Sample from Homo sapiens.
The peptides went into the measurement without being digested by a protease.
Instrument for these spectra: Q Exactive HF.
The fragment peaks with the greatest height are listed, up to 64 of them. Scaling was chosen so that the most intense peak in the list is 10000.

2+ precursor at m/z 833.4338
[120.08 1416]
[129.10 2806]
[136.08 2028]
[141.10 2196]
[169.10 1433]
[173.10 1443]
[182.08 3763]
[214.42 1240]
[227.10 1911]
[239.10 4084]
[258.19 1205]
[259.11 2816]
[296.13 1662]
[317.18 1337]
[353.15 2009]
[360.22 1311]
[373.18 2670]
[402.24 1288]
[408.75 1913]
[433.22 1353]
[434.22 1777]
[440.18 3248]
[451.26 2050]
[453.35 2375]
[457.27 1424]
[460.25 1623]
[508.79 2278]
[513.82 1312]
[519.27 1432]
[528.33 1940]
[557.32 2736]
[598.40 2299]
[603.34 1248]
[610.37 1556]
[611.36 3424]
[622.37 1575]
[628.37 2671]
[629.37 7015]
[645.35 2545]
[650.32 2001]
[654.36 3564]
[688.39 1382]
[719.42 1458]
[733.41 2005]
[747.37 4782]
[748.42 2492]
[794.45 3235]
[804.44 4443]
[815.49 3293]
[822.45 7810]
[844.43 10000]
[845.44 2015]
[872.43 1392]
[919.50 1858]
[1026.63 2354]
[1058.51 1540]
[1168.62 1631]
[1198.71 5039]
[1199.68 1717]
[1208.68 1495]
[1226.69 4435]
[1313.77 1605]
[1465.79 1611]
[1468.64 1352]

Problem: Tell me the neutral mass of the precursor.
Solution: Taking the proton mass 1.00728 off the m/z and then multiplying by 2 gives 1664.853 Da.

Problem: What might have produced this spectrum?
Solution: {"EAPSLRPAPPPISGGGY": "99%"}

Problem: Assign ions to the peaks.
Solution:
136.08 → imm. Y
141.10 → internal-AP-CO
169.10 → internal-AP
173.10 → a2+
182.08 → y1+
239.10 → y2+
259.11 → internal-SGGG
296.13 → y3+
353.15 → y4+
440.18 → y5+
451.26 → b9-H2O++
460.25 → b9++
508.79 → b10++
557.32 → b11++
622.37 → internal-PSLRPA
650.32 → y7+
654.36 → b6+
733.41 → y15++
747.37 → y8+
794.45 → a8+
804.44 → b8-H2O+
822.45 → b8+
844.43 → y9+
919.50 → b9+
1168.62 → y12+
1198.71 → a12+
1208.68 → b12-H2O+
1226.69 → b12+
1313.77 → b13+
1465.79 → y15+